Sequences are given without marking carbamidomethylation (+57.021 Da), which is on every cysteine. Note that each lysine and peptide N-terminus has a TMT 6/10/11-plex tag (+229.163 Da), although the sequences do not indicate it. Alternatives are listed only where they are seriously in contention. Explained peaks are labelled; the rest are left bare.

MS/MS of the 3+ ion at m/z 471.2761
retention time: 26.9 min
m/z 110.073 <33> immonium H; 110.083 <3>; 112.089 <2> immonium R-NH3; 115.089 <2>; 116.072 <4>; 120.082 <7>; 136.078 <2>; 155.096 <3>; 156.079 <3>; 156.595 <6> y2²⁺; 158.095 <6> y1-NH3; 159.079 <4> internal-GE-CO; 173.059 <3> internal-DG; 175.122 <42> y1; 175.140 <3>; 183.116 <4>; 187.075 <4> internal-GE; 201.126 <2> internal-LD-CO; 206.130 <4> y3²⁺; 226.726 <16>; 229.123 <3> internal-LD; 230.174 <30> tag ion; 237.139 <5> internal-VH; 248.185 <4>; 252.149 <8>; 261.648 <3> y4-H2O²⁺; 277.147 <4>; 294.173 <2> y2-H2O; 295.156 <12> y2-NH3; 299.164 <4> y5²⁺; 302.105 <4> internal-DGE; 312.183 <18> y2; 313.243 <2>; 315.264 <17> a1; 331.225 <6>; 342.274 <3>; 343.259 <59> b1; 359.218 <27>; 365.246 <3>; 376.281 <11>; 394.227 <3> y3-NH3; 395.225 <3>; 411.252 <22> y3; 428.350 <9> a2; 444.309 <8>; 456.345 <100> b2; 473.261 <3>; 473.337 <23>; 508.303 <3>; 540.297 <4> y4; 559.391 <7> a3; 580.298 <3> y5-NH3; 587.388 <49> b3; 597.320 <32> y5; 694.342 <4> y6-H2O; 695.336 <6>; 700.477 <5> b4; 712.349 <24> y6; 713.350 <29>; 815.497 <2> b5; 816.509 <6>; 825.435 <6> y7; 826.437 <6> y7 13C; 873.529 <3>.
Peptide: LLMLDGEVHR
P(correct): 0.99
Molecular formula: C59[13C]4H107N16[15N]O17S | Monoisotopic mass: 1410.7856 Da | Precursor mass error: +14.8 ppm | Explained intensity: 73% | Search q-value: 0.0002 | Order not fixed by the main ion series: none

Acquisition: The sample was prepared from Arabidopsis thaliana. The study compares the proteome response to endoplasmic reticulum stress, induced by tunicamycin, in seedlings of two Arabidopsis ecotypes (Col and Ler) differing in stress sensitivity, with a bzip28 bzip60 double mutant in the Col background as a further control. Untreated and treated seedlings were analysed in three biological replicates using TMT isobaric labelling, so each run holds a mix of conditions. Peptides were generated by digestion with trypsin. The instrument was Q Exactive, and the fragmentation method was HCD.